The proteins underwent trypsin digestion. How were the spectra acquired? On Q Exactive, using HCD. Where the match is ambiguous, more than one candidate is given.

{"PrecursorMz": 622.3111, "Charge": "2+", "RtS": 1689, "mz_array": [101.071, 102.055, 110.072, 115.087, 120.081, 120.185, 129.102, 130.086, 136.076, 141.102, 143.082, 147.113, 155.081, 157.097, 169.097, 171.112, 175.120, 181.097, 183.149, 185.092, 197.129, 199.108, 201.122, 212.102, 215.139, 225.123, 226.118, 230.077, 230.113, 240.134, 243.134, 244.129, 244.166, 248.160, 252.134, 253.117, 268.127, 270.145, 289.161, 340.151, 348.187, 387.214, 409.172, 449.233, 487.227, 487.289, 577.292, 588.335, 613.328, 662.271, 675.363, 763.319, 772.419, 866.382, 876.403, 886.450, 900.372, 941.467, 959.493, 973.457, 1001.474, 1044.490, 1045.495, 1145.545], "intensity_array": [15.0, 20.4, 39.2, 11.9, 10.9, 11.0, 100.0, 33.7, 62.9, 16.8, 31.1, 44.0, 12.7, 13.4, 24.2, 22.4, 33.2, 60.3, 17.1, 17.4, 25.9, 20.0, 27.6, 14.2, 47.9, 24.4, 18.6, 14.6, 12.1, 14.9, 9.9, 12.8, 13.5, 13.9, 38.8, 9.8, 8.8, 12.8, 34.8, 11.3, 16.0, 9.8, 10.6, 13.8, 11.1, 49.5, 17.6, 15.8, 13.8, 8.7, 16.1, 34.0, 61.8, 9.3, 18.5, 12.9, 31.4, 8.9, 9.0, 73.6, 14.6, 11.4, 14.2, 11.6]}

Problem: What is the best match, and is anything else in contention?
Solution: ELDNPSTPAATK
Estimated confidence: 0.99
Lower-ranked matches: -

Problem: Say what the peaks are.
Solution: y1 = 147.113, y2 = 248.160, y5 = 487.289, y6 = 588.335, y7 = 675.363, y8 = 772.419, y9 = 886.450, y10 = 1001.474, b2 = 243.134, y1-H2O = 129.102, y1-NH3 = 130.086, b2-H2O = 225.123, b3-H2O = 340.151, a1 = 102.055, a2 = 215.139, AAT-H2O internal = 226.118, PAA internal = 240.134, AAT internal = 244.129, TPA-H2O internal = 252.134, TPA internal = 270.145

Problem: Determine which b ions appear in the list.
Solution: b2.

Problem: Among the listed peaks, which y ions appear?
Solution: y1, y2, y5, y6, y7, y8, y9 and y10.

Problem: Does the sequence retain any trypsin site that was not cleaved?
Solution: It has none.